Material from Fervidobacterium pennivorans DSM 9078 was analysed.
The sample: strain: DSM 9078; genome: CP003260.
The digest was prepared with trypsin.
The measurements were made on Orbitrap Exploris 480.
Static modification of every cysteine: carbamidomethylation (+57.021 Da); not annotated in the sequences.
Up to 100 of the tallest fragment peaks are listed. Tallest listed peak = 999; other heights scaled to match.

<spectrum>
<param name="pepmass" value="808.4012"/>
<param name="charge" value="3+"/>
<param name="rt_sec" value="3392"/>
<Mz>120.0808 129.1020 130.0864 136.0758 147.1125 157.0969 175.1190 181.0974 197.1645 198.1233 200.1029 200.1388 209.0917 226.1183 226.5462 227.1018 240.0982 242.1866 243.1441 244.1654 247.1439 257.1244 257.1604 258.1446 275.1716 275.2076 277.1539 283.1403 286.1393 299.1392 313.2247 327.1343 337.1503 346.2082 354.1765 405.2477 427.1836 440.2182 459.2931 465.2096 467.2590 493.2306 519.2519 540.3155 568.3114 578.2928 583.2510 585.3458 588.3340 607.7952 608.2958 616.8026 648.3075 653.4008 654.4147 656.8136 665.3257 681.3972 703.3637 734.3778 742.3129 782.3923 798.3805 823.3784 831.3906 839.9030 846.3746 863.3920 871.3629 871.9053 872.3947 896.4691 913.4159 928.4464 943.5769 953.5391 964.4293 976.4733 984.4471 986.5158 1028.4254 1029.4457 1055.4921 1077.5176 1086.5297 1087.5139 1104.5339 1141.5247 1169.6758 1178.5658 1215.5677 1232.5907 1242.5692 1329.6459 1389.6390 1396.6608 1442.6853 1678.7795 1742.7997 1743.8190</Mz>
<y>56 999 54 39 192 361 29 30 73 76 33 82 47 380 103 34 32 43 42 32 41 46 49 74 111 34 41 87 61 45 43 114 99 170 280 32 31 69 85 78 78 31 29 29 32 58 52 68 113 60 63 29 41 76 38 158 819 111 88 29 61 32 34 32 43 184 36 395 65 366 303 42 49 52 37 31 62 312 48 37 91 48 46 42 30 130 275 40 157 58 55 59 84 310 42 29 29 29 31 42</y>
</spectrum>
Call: KIYYIPGQAFTIDDSKSSSM(+15.99)R [0.99]
Modifications: oxidation on M20
Elemental formula: C107H167N27O35S
Calculated monoisotopic mass: 2422.1839 Da
Matched intensity: 21%
Bonds covered: 13 of 20
From protein: Transcriptional regulator with HTH domain and aminotransferase domain (Ferpe_0343, H9UAE1)
Annotation: imm F 120.0808 | imm Y 136.0758 | y1 175.1190 | y4-NH3 2+ 240.0982 | b2 242.1866 | b3 405.2477 | y5-CH4SO 519.2519 | a4 540.3155 | b4 568.3114 | y5 583.2510 | a5 653.4008 | b5 681.3972 | y7-CH4SO 734.3778 | y7 798.3805 | y15 2+ 823.3784 | y16-CH4SO 2+ 839.9030 | y16-NH3 2+ 863.3920 | y16 2+ 871.9053 | y8 913.4159 | y17 2+ 928.4464 | y9-CH4SO 964.4293 | y9 1028.4254 | y10-CH4SO 1077.5176 | y10 1141.5247 | y11-CH4SO 1178.5658 | y11 1242.5692 | y12 1389.6390 | y16 1742.7997
Likely also present: GVEPQQLCDELAQK [z=2] - y1 147.1125 | b2 157.0969 | y2 275.1716 | b3 286.1393 | y3 346.2082 | y4 459.2931 | y5 588.3340 | y6 703.3637 | y8 976.4733 | y9 1104.5339 | y10 1232.5907 | y11 1329.6459